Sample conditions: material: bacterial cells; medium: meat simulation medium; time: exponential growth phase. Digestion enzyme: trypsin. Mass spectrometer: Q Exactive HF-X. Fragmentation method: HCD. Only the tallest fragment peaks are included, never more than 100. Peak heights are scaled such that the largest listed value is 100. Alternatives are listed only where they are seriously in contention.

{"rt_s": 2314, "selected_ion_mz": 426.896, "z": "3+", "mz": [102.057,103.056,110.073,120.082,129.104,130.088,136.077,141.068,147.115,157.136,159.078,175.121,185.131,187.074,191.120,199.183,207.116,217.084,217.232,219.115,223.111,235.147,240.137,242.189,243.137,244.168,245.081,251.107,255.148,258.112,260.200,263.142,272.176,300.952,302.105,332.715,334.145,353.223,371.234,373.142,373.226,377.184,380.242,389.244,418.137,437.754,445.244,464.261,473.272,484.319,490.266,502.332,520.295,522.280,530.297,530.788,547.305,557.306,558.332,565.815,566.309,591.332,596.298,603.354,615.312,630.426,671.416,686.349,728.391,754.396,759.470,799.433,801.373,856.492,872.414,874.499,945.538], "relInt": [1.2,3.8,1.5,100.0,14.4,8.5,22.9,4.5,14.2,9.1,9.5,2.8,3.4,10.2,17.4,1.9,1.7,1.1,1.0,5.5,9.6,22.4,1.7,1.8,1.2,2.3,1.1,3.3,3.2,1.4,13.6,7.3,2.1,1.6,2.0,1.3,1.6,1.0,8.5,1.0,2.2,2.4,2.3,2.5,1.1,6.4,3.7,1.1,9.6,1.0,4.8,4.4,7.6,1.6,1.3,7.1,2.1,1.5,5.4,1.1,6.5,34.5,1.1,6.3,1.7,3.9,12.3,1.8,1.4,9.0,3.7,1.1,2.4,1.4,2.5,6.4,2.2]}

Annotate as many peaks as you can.
- 147.12: y1 +K
- 260.20: y2 +I
- 389.24: y3 +E
- 502.33: y4 +L
- 630.43: y5 +K
- 759.47: y6 +E
- 380.24: y6^2+
- 874.50: y7 +N[+0.9840]
- 437.75: y7^2+
- 945.54: y8 +A
- 473.27: y8^2+
- 530.79: y9^2+ +D
- 566.31: y10^2+ +A
- 219.12: b2 +FA
- 334.15: b3 +D
- 129.10: y1-H2O
- 130.09: y1-NH3
- 242.19: y2-H2O
- 371.23: y3-H2O
- 484.32: y4-H2O
- 856.49: y7-H2O
- 557.31: y10-H2O^2+
- 191.12: a2
- 159.08: int(AD-CO)
- 187.07: int(AD)
- 217.08: int(N[+0.9840]E-CO)
- 243.14: int(LE)
- 245.08: int(N[+0.9840]E)
- 258.11: int(ADA)
- 302.11: int(DAN[+0.9840])
- 373.14: int(ADAN[+0.9840])
- 102.06: imm(E)
- 120.08: imm(F)

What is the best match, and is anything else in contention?
FADAN[+0.9840]EKLEIK
Estimated probability: 99%
Lower-ranked matches: -